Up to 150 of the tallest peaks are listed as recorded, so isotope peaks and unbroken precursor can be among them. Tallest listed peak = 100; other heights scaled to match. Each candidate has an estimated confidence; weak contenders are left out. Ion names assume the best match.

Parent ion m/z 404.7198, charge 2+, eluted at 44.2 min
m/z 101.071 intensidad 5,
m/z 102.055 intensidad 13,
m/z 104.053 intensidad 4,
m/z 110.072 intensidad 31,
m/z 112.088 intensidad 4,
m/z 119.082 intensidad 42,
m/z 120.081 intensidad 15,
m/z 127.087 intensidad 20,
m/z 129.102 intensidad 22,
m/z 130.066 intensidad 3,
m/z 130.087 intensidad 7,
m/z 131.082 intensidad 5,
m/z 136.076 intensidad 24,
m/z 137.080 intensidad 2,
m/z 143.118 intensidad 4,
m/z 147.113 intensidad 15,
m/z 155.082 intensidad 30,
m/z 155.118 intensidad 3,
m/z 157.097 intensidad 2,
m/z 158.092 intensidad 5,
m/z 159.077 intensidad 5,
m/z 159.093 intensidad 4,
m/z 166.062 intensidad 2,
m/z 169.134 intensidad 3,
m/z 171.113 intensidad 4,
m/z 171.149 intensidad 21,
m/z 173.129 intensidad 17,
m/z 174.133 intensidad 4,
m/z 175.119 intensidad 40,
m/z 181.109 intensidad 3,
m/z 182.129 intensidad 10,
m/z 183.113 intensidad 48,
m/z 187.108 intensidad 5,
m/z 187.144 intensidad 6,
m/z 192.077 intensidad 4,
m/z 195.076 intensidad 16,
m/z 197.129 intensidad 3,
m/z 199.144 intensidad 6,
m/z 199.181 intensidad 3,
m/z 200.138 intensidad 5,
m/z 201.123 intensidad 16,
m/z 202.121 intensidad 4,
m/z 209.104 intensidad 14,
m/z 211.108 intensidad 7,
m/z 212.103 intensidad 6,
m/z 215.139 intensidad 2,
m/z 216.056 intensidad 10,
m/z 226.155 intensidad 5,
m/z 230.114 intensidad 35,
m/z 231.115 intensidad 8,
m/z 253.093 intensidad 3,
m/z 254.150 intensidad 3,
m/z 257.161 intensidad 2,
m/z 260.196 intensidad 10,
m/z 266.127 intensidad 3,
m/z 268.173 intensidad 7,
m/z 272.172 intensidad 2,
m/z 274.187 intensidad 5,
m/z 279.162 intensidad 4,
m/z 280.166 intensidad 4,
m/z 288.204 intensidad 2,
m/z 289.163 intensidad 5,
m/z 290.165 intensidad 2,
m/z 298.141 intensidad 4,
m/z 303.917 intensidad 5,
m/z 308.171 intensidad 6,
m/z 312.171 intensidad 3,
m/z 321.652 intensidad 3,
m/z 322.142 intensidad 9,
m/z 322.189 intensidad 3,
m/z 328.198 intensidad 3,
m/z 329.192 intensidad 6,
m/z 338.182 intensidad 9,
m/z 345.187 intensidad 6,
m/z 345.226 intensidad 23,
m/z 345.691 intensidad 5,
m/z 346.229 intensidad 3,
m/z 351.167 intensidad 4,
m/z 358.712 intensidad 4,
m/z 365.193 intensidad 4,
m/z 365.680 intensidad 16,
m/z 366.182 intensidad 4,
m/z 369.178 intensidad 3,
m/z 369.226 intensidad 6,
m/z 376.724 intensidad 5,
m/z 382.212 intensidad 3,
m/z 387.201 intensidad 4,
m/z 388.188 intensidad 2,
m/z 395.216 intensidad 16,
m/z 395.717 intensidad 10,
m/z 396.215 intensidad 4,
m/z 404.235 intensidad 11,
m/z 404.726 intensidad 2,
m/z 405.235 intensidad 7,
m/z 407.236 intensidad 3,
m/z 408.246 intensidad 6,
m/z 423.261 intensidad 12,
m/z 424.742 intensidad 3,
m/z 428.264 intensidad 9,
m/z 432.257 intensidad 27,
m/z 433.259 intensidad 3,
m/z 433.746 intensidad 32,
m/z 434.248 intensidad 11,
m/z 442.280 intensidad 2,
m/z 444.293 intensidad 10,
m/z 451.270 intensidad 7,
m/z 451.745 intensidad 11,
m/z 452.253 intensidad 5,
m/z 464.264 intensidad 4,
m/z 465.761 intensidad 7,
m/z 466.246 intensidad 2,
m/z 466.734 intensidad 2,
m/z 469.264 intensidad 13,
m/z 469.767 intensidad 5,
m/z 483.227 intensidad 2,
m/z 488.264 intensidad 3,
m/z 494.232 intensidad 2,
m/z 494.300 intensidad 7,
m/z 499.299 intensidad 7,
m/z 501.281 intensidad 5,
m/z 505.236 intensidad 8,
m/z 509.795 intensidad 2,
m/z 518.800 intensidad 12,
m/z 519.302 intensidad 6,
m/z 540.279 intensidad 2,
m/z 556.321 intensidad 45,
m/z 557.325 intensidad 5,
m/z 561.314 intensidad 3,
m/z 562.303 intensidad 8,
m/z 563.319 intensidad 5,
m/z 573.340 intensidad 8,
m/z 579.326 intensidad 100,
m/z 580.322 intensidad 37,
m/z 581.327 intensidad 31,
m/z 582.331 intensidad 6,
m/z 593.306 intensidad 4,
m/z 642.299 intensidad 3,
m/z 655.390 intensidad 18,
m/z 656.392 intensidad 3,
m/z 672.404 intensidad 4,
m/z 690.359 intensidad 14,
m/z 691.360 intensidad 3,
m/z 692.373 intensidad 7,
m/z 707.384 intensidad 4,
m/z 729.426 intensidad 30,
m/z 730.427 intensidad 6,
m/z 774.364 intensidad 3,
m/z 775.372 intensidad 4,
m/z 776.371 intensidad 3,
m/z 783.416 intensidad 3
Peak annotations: 175.119 y1+; 288.204 y2+; 345.226 y3+; 432.257 y4+; 579.326 y5+; 707.384 y6+; 230.114 b2+; 158.092 y1-NH3+; 328.198 y3-NH3+; 561.314 y5-H2O+; 562.303 y5-NH3+; 690.359 y6-NH3+; 345.187 y6-H2O++; 212.103 b2-H2O+; 202.121 a2+; 101.071 Q immonium; 112.088 R-NH3 immonium; 120.081 F immonium; 231.115 b2+ M+1; 345.691 y6-H2O++ M+1; 346.229 y3+ M+1; 433.259 y4+ M+1; 691.360 y6-NH3+ M+1
Best match: TQFSGLR
Reliability: 0.99
Chemical formula: C35H57N11O11; Theoretical neutral mass: 807.4239 Da; Precursor error: +1.4 ppm; Explained intensity: 23%; Order not shown by the fragments: none

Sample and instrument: This sample is of Mus musculus origin. Recorded for this sample: genotype: wild type; health: healthy. Enzyme used for proteolysis: trypsin. Fragmentation by HCD; spectra measured on Q Exactive HF-X.